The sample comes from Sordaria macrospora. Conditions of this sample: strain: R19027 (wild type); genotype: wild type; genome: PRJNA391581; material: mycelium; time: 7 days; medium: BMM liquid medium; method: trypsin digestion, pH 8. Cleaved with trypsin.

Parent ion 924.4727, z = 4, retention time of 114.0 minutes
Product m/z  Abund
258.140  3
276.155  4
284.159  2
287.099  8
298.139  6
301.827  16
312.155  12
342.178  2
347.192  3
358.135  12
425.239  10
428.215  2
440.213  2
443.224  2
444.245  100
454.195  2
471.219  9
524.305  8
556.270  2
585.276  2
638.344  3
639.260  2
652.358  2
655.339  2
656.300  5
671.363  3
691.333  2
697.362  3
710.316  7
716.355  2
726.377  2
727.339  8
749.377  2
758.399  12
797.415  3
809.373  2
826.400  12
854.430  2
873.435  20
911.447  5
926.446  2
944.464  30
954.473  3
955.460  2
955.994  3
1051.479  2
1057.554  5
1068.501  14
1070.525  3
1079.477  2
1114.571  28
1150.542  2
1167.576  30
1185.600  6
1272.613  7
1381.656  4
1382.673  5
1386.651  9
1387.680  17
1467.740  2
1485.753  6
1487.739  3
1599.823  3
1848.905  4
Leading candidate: DGNAINAAVQNVVDLYGAPDVLVNSAGIADSNIPAEK
Match probability: 99%
Also possible: none found
Mods: none; Molecular formula: C159H256N44O57; Theoretical neutral mass: 3693.8486 Da; Mass error: +3.5 ppm; Matched intensity: 77%; Backbone bonds with an ion: 21 of 36; From protein: D-arabinitol 2-dehydrogenase (SMACR_06320, A0A8S8ZYX7); Protein positions: 177-213; Order not shown by the fragments: D1-N3, N6-A7, V13-D14, L15-L22, V23-S25, N32-I33, E36-K37
Peaks accounted for:
258.140	y2-H2O
276.155	y2
287.099	b3
298.139	int. PAE
312.155	int. PDV
342.178	int. VQN
347.192	y3
358.135	b4
425.239	int. PDVL
428.215	y8-H2O++
443.224	a5
444.245	y4
454.195	b5-NH3
471.219	b5
524.305	int. PDVLV
656.300	b7
671.363	y6
710.316	b8-NH3
727.339	b8
758.399	y7
809.373	b9-NH3
826.400	b9
873.435	y8
926.446	y9-H2O
944.464	y9
954.473	b10
1051.479	b11-NH3
1057.554	y10
1068.501	b11
1114.571	y11
1150.542	b12-NH3
1167.576	b12
1185.600	y12
1381.656	b14
1467.740	y15-H2O
1485.753	y15